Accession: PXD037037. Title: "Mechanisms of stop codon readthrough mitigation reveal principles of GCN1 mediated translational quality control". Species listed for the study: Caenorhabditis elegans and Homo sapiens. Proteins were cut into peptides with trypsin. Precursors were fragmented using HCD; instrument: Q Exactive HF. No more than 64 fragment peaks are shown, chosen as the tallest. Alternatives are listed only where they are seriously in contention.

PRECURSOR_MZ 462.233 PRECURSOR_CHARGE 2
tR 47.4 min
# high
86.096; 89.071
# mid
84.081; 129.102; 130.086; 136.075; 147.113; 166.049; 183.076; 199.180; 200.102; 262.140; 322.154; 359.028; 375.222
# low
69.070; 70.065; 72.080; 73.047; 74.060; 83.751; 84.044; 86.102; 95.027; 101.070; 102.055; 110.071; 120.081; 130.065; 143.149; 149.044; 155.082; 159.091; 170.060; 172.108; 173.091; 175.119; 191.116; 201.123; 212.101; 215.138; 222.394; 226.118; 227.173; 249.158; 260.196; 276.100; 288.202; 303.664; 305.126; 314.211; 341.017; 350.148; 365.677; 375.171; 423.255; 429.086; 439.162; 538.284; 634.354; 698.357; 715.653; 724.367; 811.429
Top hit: AQWYLDK 99%
Modifications: none; Calculated mass: 922.4549 Da; Share of listed intensity explained: 58%; Backbone bonds with an ion: 5 of 6; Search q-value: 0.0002; Protein match: Exonuclease 3'-5' domain-containing protein 2 (EXD2, Q9NVH0); Location: 376-382; Protein's organism: Homo sapiens; Residues the ladder does not order: A1-Q2
Fragment assignments:
y1 +K: 147.113
y2 +D: 262.140
y3 +L: 375.222
y4 +Y: 538.284
y5 +W: 724.367
b2 +AQ: 200.102
y1-H2O: 129.102
y1-NH3: 130.086
b2-NH3: 183.076
a2: 172.108
internal WY-CO: 322.154
internal WY: 350.148
imm(Q-NH3): 84.044
imm(K-NH3): 84.081
imm(L/I): 86.096
imm(Q): 101.070
imm(Y): 136.075
imm(W): 159.091